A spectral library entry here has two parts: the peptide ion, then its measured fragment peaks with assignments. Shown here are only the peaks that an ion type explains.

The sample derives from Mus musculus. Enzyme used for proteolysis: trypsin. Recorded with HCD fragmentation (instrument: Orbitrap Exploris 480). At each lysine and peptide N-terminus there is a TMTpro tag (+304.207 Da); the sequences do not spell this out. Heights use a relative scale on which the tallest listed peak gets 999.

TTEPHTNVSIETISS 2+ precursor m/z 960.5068
1) 201.1252;54 [int(SI)]
2) 216.0998;43 [int(TN)]
3) 235.1214;66 [int(PH)]
4) 305.2177;69 [tag ion]
5) 406.2658;75 [b1]
6) 450.2130;43 [int(PHTN)]
7) 507.3155;56 [b2]
8) 534.2808;442 [b7-18^2]
9) 543.2861;729 [b7^2]
10) 549.2827;66 [int(PHTNV)]
11) 583.8140;107 [b8-18^2]
12) 592.8207;799 [b8^2]
13) 608.3652;45 [a3]
14) 627.3315;959 [b9-18^2]
15) 636.3619;999 [b3]
16) 683.8753;186 [b10-18^2]
17) 733.4108;108 [b4]
18) 748.3964;44 [b11-18^2]
19) 748.8940;63 [b11-17^2]
20) 757.4013;394 [b11^2]
21) 798.9210;380 [b12-18^2]
22) 842.4785;60 [a5]
23) 870.4727;292 [b5]
24) 943.5232;44 [a6]
25) 971.5196;58 [b6]
26) 1085.5657;87 [b7]
27) 1184.6345;50 [b8]
28) 1271.6666;57 [b9]
How sure: near certain, 99%

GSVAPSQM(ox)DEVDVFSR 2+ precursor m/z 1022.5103
1) 175.1207;341 [y1]
2) 305.2174;238 [tag ion]
3) 409.2224;141 [y3]
4) 449.2720;321 [b2]
5) 508.2925;798 [y4]
6) 520.3458;367 [a3]
7) 548.3412;552 [b3]
8) 591.3839;104 [a4]
9) 619.3796;999 [b4]
10) 623.3219;92 [y5]
11) 722.3906;134 [y6]
12) 803.4658;129 [b6]
13) 851.4332;386 [y7]
14) 1014.0044;131 [parent-17^2]
15) 1361.6471;318 [y12-64]
16) 1432.6838;156 [y13-64]
How sure: near certain, 99%